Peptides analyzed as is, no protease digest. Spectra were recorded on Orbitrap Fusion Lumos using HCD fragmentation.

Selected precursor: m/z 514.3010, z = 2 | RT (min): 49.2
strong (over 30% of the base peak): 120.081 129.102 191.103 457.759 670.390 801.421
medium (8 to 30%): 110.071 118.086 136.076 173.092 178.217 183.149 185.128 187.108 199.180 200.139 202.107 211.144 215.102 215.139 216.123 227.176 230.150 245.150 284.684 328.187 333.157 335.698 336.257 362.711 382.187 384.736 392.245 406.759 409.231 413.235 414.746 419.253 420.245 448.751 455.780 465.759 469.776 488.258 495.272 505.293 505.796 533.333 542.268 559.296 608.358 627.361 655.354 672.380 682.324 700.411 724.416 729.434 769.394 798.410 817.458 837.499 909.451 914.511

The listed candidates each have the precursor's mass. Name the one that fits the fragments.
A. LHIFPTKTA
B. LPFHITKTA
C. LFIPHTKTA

LPFHITKTA, candidate B. b and y ions matched: 8 for A, 15 for B and 8 for C.

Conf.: 0.99
Peaks accounted for:
ion	m/z
H immonium	110.071
F immonium	120.081
y2-H2O	173.092
a2	183.149
y2	191.103
b2	211.144
IT internal	215.139
TK internal	230.150
y6++	335.698
PFH internal	382.187
y7++	409.231
b7++	419.253
y4	420.245
y8-H2O++	448.751
y8++	457.759
b8++	469.776
b4	495.272
p-H2O++	505.293
p-H2O++ 13C	505.796
y5	533.333
b5	608.358
y6	670.390
PFHITK internal	724.416
y7	817.458
b7	837.499
y8	914.511